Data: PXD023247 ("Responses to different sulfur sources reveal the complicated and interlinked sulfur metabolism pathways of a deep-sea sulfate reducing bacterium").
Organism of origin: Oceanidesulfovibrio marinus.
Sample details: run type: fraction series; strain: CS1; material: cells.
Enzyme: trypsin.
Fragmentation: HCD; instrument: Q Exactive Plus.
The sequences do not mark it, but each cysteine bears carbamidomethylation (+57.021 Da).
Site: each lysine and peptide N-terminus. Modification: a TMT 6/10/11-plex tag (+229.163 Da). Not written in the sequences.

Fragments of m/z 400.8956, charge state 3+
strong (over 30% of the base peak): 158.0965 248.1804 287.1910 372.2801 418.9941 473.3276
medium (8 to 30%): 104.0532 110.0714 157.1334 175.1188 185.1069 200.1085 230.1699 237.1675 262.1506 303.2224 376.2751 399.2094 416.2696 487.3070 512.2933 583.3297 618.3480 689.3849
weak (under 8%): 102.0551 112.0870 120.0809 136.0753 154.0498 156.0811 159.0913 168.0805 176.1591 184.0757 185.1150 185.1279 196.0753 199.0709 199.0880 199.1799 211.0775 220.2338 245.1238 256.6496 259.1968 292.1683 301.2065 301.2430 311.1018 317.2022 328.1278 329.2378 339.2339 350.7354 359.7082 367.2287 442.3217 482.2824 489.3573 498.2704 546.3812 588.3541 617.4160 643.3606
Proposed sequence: SVAMAIHSR [0.99]
Modifications: only the fixed ones
Formula: C48[13C]4H90N15[15N]O14S
Error: +0.2 ppm
Share of listed intensity explained: 30%
Backbone bonds with an ion: 8 of 8
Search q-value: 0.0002
Neutral mass: 1199.665 Da
Residues the ladder does not order: none
Fragment assignments:
- 104.0532: imm M
- 110.0714: imm H
- 112.0870: imm R-17
- 175.1188: y1
- 200.1085: y3^2
- 230.1699: whole tag
- 245.1238: y2-17
- 256.6496: y4^2
- 262.1506: y2
- 292.1683: y5^2
- 317.2022: b1
- 399.2094: y3
- 416.2696: b2
- 487.3070: b3
- 512.2933: y4
- 583.3297: y5
- 618.3480: b4
- 689.3849: b5